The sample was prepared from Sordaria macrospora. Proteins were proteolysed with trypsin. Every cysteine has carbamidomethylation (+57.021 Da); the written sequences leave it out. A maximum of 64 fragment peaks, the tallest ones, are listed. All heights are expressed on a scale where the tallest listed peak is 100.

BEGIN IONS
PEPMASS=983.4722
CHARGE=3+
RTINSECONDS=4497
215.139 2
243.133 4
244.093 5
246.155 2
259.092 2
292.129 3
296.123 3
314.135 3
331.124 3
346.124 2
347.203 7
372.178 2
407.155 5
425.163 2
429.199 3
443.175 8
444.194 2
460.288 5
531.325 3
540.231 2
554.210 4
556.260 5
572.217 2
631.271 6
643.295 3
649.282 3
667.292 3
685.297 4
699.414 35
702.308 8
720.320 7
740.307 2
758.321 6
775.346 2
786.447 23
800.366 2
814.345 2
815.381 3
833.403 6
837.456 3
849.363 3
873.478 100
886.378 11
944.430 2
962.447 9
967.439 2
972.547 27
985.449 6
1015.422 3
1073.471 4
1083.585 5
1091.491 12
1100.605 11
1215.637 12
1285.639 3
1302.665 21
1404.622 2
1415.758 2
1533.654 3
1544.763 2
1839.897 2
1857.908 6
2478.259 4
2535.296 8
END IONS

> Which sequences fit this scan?
ELYQDALEEPSEELSDQVSSPAALTAR [0.99]

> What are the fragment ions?
y2 = 246.155; y3 = 347.203; y4 = 460.288; y5 = 531.325; y7 = 699.414; y8 = 786.447; y9 = 873.478; y10 = 972.547; y11 = 1100.605; y12 = 1215.637; y13 = 1302.665; y14 = 1415.758; y18 = 1857.908; b2 = 243.133; b5 = 649.282; b6 = 720.320; b7 = 833.403; b8 = 962.447; b9 = 1091.491; b12 = 1404.622; b13 = 1533.654; y11-NH3 = 1083.585; y13-NH3 = 1285.639; y18-H2O = 1839.897; b5-H2O = 631.271; b6-H2O = 702.308; b8-H2O = 944.430; b9-H2O = 1073.471; a2 = 215.139; internal-QD = 244.093; internal-EE = 259.092; internal-YQ = 292.129; internal-EPS-H2O = 296.123; internal-EPS = 314.135; internal-SDQ = 331.124; internal-SEE = 346.124; internal-LEE = 372.178; internal-YQD = 407.155; internal-DALE = 429.199; internal-EEPS = 443.175; internal-PSEEL = 556.260; internal-PSEELS = 643.295

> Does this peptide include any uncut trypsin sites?
No.

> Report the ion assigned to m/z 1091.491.
The signal at m/z 1091.491 corresponds to b9, namely the first 9 residues (ELYQDALEE), charge 1+.